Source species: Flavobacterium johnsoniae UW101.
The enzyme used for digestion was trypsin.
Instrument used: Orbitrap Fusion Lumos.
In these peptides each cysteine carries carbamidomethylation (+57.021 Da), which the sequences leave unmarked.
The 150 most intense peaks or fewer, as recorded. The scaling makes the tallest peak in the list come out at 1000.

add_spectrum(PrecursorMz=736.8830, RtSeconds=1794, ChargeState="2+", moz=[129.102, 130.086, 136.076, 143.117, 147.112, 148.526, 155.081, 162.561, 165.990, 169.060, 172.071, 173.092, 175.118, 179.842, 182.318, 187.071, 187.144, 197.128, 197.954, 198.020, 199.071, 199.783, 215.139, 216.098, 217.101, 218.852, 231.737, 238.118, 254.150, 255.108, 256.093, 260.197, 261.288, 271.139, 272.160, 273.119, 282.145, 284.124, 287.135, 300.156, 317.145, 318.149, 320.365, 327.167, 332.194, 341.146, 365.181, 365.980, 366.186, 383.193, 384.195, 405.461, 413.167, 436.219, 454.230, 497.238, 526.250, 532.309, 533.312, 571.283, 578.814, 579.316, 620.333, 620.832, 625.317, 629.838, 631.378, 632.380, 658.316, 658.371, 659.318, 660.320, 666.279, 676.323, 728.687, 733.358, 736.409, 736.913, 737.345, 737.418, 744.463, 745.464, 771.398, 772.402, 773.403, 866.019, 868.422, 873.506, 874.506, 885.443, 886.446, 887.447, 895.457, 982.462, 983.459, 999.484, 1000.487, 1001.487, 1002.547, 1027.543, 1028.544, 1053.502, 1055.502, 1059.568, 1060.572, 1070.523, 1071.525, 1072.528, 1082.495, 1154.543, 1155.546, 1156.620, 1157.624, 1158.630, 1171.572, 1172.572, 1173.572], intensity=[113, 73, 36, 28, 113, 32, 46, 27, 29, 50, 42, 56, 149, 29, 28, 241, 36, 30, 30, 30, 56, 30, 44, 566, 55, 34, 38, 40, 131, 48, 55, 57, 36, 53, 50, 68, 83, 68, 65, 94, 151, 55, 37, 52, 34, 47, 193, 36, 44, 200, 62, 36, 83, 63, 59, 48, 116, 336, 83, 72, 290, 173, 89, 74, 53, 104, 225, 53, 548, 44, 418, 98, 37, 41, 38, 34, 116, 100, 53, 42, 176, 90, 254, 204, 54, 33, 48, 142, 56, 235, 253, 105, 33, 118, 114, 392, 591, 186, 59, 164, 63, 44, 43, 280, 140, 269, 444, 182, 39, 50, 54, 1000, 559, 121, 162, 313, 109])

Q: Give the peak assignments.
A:
147.112 y1 +K
260.197 y2 +L
532.309 y5 +GSQ
631.378 y6 +V
744.463 y7 +L
873.506 y8 +E
1002.547 y9 +E
1059.568 y10 +G
1156.620 y11 +P
578.814 y11 2+
216.098 b2 +TN
317.145 b3 +T
129.102 y1-H2O
130.086 y1-NH3
620.333 y12-H2O 2+
199.071 b2-NH3
255.108 internal GSQ-H2O
273.119 internal GSQ
284.124 internal PGE
413.167 internal PGEE
526.250 internal PGEEL
625.317 internal PGEELV
217.101 b2 isotope
318.149 b3 isotope
533.312 y5 isotope
579.316 y11 2+ isotope
620.832 y12-H2O 2+ isotope
632.380 y6 isotope
745.464 y7 isotope
874.506 y8 isotope
1060.572 y10 isotope
1157.624 y11 isotope
1158.630 y11 2nd isotope

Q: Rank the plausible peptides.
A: TNTPGEELVGSQLK [near certain, 99%]

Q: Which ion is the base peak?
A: m/z 1156.620 corresponds to y11, i.e. the last 11 residues (PGEELVGSQLK), charge 1+.

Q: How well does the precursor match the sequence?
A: Calculated m/z 736.8832 implies an error of -0.3 ppm.

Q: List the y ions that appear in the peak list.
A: y1, y2, y5, y6, y7, y8, y9, y10 and y11.

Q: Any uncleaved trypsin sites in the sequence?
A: There are none.